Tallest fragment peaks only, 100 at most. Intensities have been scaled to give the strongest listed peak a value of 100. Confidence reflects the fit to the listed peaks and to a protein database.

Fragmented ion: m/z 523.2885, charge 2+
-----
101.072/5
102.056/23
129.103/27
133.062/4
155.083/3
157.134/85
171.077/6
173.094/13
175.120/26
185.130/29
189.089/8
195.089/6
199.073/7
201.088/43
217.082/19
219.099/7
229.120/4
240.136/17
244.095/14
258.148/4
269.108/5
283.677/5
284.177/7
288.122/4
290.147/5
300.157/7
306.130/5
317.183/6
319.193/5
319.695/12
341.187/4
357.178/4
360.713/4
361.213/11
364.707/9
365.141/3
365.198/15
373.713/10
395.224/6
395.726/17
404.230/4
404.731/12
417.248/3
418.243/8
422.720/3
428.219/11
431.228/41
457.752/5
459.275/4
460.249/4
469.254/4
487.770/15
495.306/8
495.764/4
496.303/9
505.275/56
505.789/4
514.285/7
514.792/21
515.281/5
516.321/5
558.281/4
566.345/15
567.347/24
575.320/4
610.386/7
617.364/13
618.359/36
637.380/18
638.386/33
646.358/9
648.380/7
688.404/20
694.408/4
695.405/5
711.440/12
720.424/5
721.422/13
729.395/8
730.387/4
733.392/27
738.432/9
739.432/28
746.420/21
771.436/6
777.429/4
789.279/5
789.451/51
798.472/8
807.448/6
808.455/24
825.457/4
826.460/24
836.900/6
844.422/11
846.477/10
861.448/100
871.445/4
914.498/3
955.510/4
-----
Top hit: AIDQISKDR
P(correct): 99%
Modifications: none; Mass error: +5.8 ppm; Share of listed intensity explained: 38%; Bonds covered: 8 of 8; Order not fixed by the main ion series: none
Peak identities: 861.448: y7 | 157.134: a2 | 505.275: y4 | 431.228: y7^2 | 618.359: y5 | 185.130: b2 | 175.120: y1 | 746.420: y6 | 487.770: y8^2 | 365.198: y6-17^2 | 844.422: y7-17 | 428.219: b4 | 373.713: y6^2 | 364.707: y6-18^2 | 729.395: y6-17 | 418.243: y3 | 514.285: precursor-18^2 | 300.157: b3 | 101.072: imm(Q) | 290.147: y2 | 357.178: int IDQ
Likely co-fragmented peptide: RPAAVAATSEA, charge 2, m/z 522.28; its peaks: 219.099: y2 | 306.130: y3 | 495.306: b5 | 566.345: b6 | 637.380: b7 | 738.432: b8 | 825.457: b9

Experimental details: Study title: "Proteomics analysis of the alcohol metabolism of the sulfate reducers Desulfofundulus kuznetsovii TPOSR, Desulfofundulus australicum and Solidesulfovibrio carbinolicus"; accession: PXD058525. Conditions of this sample: material: cells; genotype: wild type; treatment: electron donor: ethanol; dose: 20 mM; medium: sulfate basal medium with cobalt and vitamin B12; time: mid-exponential phase. Enzymatic digestion was performed using trypsin. MS instrument: Orbitrap Exploris 480 | fragmentation: HCD.